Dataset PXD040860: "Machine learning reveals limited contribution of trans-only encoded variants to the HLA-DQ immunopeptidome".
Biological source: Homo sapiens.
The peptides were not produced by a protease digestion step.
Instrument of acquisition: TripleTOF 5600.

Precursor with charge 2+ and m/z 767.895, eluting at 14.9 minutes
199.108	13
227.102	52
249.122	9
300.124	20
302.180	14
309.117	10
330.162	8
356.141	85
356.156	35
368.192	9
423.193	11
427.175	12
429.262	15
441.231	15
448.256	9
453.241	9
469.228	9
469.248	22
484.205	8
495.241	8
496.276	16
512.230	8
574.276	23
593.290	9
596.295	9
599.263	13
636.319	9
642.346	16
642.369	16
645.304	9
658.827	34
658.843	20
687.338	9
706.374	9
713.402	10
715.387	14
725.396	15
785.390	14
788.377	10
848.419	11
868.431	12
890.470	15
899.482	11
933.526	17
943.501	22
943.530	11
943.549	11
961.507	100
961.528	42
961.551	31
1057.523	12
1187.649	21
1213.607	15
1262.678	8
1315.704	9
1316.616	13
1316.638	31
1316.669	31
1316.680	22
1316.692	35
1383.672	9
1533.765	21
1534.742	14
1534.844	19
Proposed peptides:
1) IGGGQTKTFAPEEIS: 90%
Modifications: none
Molecular formula: C67H107N17O24
Monoisotopic mass: 1533.7675 Da
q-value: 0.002
Species: Homo sapiens
Precursor neutral mass: 1533.775 Da
Residues the ladder does not order: I1-K7, T8-F9, P11-E13
Labelled peaks:
300.12 → GGGQ internal
330.16 → y3-H2O
356.14 → PEE internal
427.18 → APEE internal
448.26 → KTFA internal
469.23 → PEEI internal
574.28 → y5
642.35 → b7
645.30 → y6
658.83 → b13^2
706.37 → b14-H2O^2
715.39 → b14^2
725.40 → b8-H2O
890.47 → b9
943.50 → b10-H2O
961.51 → b10
1316.64 → b13